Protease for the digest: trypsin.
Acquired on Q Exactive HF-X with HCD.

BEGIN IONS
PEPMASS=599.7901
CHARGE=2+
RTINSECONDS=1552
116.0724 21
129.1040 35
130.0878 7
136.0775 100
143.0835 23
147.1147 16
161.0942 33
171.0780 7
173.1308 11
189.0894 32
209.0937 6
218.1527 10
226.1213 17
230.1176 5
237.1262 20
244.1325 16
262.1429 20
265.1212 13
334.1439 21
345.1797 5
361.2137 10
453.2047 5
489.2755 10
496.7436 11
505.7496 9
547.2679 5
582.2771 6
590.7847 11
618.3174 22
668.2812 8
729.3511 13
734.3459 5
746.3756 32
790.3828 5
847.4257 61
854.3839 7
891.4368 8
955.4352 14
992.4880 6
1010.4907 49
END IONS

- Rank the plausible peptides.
  STYTQEQVDK (99%)

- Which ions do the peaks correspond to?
  129.1040	y1-H2O
130.0878	y1-NH3
136.0775	immonium Y
147.1147	y1
161.0942	a2
171.0780	b2-H2O
189.0894	b2
230.1176	internal-TQ
237.1262	internal-TY-CO
244.1325	y2-H2O
262.1429	y2
265.1212	internal-TY
334.1439	b3-H2O
361.2137	y3
453.2047	b4
489.2755	y4
496.7436	y8-H2O++
505.7496	y8++
547.2679	y9-H2O++
590.7847	prec-H2O++
618.3174	y5
729.3511	y6-NH3
746.3756	y6
847.4257	y7
992.4880	y8-H2O
1010.4907	y8

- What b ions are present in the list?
  b2 and b4.

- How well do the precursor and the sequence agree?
  The error is +11.9 ppm relative to the theoretical m/z of 599.7829.

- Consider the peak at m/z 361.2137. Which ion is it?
  What appears at m/z 361.2137 is y3, namely the last 3 residues (VDK), charge 1+.